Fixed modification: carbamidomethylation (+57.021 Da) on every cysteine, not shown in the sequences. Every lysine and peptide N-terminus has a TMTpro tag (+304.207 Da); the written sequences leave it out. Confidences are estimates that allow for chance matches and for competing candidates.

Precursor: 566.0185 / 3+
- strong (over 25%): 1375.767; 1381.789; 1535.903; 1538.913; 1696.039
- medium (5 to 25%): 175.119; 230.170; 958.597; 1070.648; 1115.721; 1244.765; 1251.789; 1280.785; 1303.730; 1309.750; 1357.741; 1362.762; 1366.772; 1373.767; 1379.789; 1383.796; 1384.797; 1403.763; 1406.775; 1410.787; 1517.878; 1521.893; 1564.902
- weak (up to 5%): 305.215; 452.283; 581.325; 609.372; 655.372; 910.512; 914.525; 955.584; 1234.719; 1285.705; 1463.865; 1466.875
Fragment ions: y1 175.12; y7 1115.72; y8 1244.77; b1 452.28; b2 581.33; b4 1070.65; b6 1280.79; y5-NH3 609.37; p 1696.04; intact tag 305.22
Proposed peptide: FEGKPLLQR
Match probability: 90%
Also possible: -
Modified residues: only the fixed ones
Molecular formula: C66[13C]14H132N16[15N]4O19
Precursor error: +0.5 ppm
Matched intensity: 23%
Bonds covered: 5 of 8
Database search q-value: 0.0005
Residues the ladder does not order: G3-K4, P5-L6, L7-Q8

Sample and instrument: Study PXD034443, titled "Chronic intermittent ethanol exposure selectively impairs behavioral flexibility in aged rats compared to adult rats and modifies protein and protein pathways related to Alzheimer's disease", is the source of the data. Sample source (organism): Rattus norvegicus. Experimental condition: material: hippocampus; time: aged (70 weeks old at start); tmt mix: ethanol gavage and water gavage rats; fraction: 15. Digestion protease: trypsin. Measurements were performed with Q Exactive HF as the instrument.